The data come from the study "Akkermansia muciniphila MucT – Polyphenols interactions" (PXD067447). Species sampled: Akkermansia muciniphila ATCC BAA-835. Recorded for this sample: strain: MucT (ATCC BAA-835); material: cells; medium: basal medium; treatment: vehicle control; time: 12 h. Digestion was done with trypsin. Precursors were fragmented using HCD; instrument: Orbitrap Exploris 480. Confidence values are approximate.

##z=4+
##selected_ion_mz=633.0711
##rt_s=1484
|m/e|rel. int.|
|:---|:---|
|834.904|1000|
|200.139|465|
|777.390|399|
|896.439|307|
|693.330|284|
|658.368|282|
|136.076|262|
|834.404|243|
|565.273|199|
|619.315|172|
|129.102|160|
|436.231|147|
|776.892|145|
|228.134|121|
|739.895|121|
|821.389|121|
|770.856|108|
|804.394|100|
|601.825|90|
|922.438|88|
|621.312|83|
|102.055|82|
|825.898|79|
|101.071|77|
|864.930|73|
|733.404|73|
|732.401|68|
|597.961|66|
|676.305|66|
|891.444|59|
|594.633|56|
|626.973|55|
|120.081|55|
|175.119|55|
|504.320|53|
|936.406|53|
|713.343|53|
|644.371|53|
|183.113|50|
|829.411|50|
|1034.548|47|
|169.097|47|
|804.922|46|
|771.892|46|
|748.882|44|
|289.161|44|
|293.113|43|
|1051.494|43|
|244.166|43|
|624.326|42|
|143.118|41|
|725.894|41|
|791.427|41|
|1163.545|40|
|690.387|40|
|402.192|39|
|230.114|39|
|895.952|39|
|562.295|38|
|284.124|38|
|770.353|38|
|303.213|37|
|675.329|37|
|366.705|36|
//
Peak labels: 175.12 (y1) | 289.16 (y2) | 436.23 (y3) | 565.27 (y4) | 693.33 (y5) | 821.39 (y6) | 922.44 (y7) | 1051.49 (y8) | 504.32 (b4) | 690.39 (b6) | 791.43 (b7) | 1034.55 (b9) | 601.83 (b11²⁺) | 658.37 (b12²⁺) | 739.90 (b13²⁺) | 675.33 (y5-H2O) | 676.31 (y5-NH3) | 402.19 (y6-H2O²⁺) | 284.12 (int DPA) | 101.07 (imm Q) | 102.06 (imm E) | 120.08 (imm F) | 136.08 (imm Y)
Top candidate: KYLVGETKDPALYETQQEFNR (confident)
Calculated monoisotopic mass: 2528.2547 Da; Intensity explained: 33%; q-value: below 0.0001; Measured neutral mass: 2528.255 Da